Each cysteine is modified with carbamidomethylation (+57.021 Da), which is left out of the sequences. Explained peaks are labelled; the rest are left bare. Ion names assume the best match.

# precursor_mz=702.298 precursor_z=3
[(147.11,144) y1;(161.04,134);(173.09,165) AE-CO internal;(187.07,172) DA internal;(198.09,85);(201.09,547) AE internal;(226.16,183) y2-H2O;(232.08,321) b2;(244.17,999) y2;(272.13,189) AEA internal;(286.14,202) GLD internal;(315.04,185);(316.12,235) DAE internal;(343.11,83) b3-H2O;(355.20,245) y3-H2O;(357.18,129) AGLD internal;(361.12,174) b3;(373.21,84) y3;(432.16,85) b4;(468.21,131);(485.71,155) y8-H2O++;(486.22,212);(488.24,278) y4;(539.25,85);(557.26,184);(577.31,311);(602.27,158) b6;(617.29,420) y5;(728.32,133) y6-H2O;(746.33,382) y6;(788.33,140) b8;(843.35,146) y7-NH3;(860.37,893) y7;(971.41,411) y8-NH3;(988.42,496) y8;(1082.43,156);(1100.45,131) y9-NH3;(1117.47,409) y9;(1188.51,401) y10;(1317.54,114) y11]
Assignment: CAEAGLDAEAEQNEEDEPK
Confidence: firm, 99%
PTMs: only the fixed ones
Calculated monoisotopic mass: 2103.8539 Da
Intensity explained: 85%
Species: Homo sapiens
Precursor neutral mass: 2103.872 Da
Stretches of unproven order: C1-A2, G5-L6, D7-A8

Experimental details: The specimen is from Homo sapiens. Ion dissociation was performed by HCD.